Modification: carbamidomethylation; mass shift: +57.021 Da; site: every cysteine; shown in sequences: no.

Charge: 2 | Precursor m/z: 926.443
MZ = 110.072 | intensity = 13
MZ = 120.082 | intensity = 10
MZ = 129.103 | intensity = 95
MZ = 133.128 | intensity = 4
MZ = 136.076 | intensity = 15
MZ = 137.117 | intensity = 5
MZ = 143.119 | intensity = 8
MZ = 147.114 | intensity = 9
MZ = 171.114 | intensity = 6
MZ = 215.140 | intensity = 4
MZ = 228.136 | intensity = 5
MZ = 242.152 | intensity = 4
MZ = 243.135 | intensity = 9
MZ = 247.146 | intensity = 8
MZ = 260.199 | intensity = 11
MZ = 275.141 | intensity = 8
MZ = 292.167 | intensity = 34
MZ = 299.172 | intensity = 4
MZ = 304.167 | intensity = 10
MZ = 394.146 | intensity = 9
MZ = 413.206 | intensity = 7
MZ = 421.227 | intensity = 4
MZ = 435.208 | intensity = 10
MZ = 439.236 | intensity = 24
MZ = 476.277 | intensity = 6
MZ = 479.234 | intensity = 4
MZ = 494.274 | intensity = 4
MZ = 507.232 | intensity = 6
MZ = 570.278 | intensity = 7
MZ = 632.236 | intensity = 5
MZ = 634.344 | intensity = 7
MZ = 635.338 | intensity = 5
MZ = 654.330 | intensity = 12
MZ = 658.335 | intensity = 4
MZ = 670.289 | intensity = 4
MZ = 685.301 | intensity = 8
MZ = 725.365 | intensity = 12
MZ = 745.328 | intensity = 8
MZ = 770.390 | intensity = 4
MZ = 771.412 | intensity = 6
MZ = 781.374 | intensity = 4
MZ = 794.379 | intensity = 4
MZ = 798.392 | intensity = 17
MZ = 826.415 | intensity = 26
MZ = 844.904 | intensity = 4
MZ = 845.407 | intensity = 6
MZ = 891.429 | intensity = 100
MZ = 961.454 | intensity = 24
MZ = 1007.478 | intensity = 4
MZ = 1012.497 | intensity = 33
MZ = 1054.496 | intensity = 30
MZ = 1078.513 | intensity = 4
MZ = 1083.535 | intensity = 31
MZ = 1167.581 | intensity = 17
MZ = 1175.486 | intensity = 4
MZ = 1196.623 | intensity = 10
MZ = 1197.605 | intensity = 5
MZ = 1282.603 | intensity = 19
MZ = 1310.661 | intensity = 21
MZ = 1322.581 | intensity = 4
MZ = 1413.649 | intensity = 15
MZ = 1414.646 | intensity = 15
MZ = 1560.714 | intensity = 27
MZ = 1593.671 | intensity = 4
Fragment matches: {"891.429": "y8", "129.103": "y1-H2O", "292.167": "b2", "1054.496": "y9", "1560.714": "y13", "439.236": "b3", "961.454": "b7", "1282.603": "y11", "798.392": "b6", "1167.581": "y10", "1414.646": "y12 isotope", "1413.649": "y12", "136.076": "imm. Y", "260.199": "y2", "120.082": "imm. F", "243.135": "internal EL", "394.146": "internal FMD", "147.114": "y1", "275.141": "b2-NH3", "685.301": "b5", "570.278": "b4", "634.344": "y6", "476.277": "y4", "845.407": "y14²⁺ isotope", "507.232": "internal FMDL", "632.236": "internal PCSASE", "215.140": "internal EL-CO", "770.390": "a6", "794.379": "y7", "844.904": "y14²⁺", "421.227": "b3-H2O"}
Potential peptides:
  YKFMDLYPCSASELK - 99%
Mods: only the fixed ones; Formula: C84H126N18O25S2; Monoisotopic mass: 1850.8583 Da; Share of listed intensity explained: 65%; Backbone bonds with an ion: 12 of 14; From protein: Cleavage stimulation factor subunit 3 (CSTF3, Q12996); Protein positions: 528-542; Observed mass: 1850.871 Da; Residues whose order the peaks leave open: S10-A11, S12-E13

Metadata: Sample from Homo sapiens. Sample details: extract: whole proteome; method: triplex SILAC (light/medium/heavy), basic reversed-phase fractionation, Q Exactive; silac mix: light DMSO, medium lenalidomide 1 uM, heavy lenalidomide 10 uM; fraction: 16. The peptides result from digestion with trypsin. MS/MS fragmentation: HCD.